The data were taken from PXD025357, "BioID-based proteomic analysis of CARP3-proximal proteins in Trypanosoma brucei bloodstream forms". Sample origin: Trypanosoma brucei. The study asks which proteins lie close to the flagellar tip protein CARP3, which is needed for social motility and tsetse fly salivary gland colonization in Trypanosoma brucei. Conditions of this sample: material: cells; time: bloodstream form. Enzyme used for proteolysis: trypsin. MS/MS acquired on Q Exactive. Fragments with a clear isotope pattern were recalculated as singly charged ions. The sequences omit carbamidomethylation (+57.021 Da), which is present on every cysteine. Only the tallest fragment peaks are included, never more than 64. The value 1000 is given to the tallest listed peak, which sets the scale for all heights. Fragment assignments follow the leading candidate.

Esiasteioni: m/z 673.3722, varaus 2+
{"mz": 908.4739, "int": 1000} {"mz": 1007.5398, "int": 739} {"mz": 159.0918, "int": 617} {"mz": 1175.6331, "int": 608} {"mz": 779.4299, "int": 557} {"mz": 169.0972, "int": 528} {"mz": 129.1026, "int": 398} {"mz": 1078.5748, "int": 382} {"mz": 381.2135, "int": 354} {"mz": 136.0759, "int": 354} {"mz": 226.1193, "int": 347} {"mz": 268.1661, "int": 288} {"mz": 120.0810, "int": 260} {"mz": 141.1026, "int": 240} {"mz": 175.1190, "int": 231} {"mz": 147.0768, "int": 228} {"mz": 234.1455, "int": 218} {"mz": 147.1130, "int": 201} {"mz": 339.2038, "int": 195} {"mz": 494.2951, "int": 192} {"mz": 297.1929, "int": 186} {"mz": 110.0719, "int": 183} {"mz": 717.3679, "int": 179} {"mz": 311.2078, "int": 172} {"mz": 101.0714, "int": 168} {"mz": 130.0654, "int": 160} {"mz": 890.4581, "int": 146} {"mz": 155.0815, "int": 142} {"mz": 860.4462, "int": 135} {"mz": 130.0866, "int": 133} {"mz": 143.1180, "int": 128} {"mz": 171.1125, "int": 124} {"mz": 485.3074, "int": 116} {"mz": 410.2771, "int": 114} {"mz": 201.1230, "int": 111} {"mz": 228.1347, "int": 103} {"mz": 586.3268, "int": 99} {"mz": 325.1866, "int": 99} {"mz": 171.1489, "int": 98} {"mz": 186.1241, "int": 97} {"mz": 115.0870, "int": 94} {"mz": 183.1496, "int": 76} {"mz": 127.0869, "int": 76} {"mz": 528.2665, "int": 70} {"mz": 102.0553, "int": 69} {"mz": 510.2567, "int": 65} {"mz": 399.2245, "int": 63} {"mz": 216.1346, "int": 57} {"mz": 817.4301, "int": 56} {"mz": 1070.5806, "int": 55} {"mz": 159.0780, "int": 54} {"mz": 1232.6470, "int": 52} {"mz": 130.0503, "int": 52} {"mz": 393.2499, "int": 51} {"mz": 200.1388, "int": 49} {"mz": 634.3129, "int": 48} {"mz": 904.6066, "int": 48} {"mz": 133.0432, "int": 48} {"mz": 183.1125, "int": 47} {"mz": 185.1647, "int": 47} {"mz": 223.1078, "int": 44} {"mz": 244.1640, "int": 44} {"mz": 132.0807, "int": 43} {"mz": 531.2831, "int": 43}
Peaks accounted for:
  147.1130 y(1) +K
  234.1455 y(2) +S
  381.2135 y(3) +F
  494.2951 y(4) +L
  779.4299 y(7) +GEV
  908.4739 y(8) +E
  1007.5398 y(9) +V
  1078.5748 y(10) +A
  1175.6331 y(11) +P
  1232.6470 y(12) +G
  171.1125 b(2) +LG
  268.1661 b(3) +P
  339.2038 b(4) +A
  129.1026 y(1)-H2O
  130.0866 y(1)-NH3
  216.1346 y(2)-H2O
  890.4581 y(8)-H2O
  531.2831 y(10)-NH3++
  143.1180 a(2)
  311.2078 a(4)
  127.0869 GP-CO internal
  141.1026 PA-CO internal
  155.0815 GP internal
  169.0972 PA internal
  226.1193 GPA internal
  325.1866 GPAV internal
  399.2245 GEVL internal
  102.0553 immonium E
  120.0810 immonium F
Possible identities:
1. LGPAVEGEVLFSK (prob. 99%)
Modified residues: none
Molecular formula: C62H100N14O19
Share of listed intensity explained: 65%
Bonds covered: 10 of 12
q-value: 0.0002
From protein: methionine--tRNA ligase (Tb10.70.6470, Q38C91)
Protein's organism: Trypanosoma brucei